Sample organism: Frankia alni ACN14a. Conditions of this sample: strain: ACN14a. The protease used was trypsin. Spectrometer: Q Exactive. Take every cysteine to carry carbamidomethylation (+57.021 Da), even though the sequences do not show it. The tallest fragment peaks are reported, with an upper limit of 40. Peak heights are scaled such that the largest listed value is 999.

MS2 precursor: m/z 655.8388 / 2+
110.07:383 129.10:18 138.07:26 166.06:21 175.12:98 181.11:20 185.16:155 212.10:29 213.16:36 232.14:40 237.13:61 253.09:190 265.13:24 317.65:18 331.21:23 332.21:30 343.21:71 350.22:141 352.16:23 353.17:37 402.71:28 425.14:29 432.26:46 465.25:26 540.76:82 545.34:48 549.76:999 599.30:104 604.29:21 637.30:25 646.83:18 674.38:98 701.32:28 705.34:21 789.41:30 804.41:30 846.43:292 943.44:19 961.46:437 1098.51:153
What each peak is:
| m/z | ion |
|---|---|
| 175.12 | y1 +R |
| 232.14 | y2 +G |
| 331.21 | y3 +V |
| 432.26 | y4 +T |
| 545.34 | y5 +I |
| 674.38 | y6 +E |
| 789.41 | y7 +D |
| 846.43 | y8 +G |
| 961.46 | y9 +D |
| 1098.51 | y10 +H |
| 549.76 | y10^2 |
| 599.30 | y11^2 +V |
| 213.16 | b2 +IV |
| 350.22 | b3 +H |
| 465.25 | b4 +D |
| 637.30 | b6 +GD |
| 943.44 | y9-18 |
| 540.76 | y10-18^2 |
| 332.21 | b3-18 |
| 185.16 | a2 |
| 646.83 | parent-18^2 |
| 237.13 | VH internal |
| 253.09 | HD internal |
| 352.16 | VHD internal |
| 425.14 | HDGD internal |
| 110.07 | imm. H |
Proposed peptides:
* IVHDGDEITVGR (confidence 0.99)
Chemical formula: C55H91N17O20; Calculated mass: 1309.6626 Da; Precursor error: +0.3 ppm; Share of listed intensity explained: 90%; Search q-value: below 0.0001; Source protein: Zn-dependent hydrolase (FRAAL4596, Q0RGZ7); Position in protein: 126-137; Residues whose order the peaks leave open: none
Further peaks fit a co-eluting peptide: HRPQDAVLSEEGADDPAR/3 at m/z 654.98, with y3 343.21, y7 701.32, b6 705.34, b7 804.41